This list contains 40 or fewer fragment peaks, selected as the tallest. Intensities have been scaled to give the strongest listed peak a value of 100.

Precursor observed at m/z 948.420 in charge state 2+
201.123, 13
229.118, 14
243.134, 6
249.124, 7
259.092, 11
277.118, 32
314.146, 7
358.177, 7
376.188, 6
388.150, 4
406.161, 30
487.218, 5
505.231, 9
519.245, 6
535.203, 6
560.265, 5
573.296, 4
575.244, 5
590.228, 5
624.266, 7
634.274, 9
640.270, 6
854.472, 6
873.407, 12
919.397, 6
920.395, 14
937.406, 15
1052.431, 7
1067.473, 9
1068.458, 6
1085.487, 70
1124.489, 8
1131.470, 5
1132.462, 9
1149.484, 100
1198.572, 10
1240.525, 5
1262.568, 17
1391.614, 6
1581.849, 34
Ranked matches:
1. EVFEELPDGQQNM[Oxidation]ESK | high, 99%
Molecular formula: C79H122N20O32S; Theoretical neutral mass: 1894.8255 Da; Cleavages seen: 8 of 15; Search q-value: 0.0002; Organism: Saccharomyces cerevisiae; Precursor neutral mass: 1894.825 Da; Order not shown by the fragments: E1-V2, G9-Q11, N12-K16
Assigned peaks: 201.123 a2 | 229.118 b2 | 243.134 internal EL | 249.124 internal FE-CO | 259.092 internal EE | 277.118 internal FE | 314.146 internal GQQ | 358.177 b3-H2O | 376.188 b3 | 388.150 internal FEE-H2O | 406.161 internal FEE | 487.218 b4-H2O | 505.231 b4 | 519.245 internal FEEL | 560.265 y5-CH4SO | 575.244 y10^2 | 624.266 y5 | 634.274 b5 | 640.270 internal PDGQQN | 873.407 y8-CH4SO | 919.397 y8-H2O | 937.406 y8 | 1052.431 y9 | 1085.487 y10-CH4SO | 1131.470 y10-H2O | 1132.462 y10-NH3 | 1149.484 y10 | 1198.572 y11-CH4SO | 1262.568 y11 | 1391.614 y12

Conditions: The origin of the sample is Saccharomyces cerevisiae. Digestion protease: trypsin. Acquired on Orbitrap Fusion Lumos. Charge deconvolution was applied to those fragments whose charge was readable.